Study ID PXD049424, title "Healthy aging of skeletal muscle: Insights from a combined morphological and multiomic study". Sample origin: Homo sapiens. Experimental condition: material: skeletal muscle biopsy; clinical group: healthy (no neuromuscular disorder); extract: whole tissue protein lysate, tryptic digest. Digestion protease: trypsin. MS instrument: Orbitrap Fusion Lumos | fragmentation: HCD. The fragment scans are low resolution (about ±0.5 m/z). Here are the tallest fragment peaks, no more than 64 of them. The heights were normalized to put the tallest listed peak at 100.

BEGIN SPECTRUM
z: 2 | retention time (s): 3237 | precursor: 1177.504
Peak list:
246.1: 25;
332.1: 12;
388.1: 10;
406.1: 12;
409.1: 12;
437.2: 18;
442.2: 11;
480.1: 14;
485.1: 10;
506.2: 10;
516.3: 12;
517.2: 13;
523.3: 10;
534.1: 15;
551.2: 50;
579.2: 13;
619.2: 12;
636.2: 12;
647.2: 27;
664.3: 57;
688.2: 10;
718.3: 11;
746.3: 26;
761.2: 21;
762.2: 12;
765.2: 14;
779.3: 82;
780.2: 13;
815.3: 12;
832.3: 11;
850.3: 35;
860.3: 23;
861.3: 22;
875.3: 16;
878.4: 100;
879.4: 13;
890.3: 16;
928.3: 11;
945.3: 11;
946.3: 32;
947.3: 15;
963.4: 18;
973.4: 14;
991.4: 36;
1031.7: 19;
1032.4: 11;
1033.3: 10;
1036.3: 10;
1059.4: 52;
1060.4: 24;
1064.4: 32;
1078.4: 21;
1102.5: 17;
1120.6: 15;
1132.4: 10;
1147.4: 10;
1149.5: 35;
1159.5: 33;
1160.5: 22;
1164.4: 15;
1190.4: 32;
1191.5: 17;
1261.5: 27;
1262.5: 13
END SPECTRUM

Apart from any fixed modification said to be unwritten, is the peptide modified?
Yes, the following: carbamidomethylation on C19.

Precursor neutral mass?
The neutral mass is 2352.993 Da, from (m/z − 1.00728) × 2.

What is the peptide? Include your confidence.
{"MKEEEVEALMAGQEDSNGC(cam)IN": "99%"}

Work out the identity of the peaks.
{"y2": 246.1, "y3-H2O": 388.1, "y3": 406.1, "a5": 619.2, "b5": 647.2, "y6": 664.3, "a6": 718.3, "b6": 746.3, "y7-H2O": 761.2, "y7": 779.3, "y7 isotope": 780.2, "b7": 875.3, "y8-H2O": 890.3, "b8-H2O": 928.3, "b8": 946.3, "b8 isotope": 947.3, "y9": 1036.3, "b9": 1059.4, "b9 isotope": 1060.4, "y11": 1164.4, "b10": 1190.4, "b10 isotope": 1191.5, "b11": 1261.5, "b11 isotope": 1262.5}

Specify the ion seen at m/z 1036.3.
The ion y9 gives the peak at m/z 1036.3; it corresponds to the last 9 residues (QEDSNGCIN), charge 1+.

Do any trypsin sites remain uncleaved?
After K2; 1 in total.

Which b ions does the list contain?
b5, b6, b7, b8, b9, b10 and b11.

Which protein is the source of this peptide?
Myosin light chain 1/3, skeletal muscle isoform (MYL1, P05976), residues 163 to 183.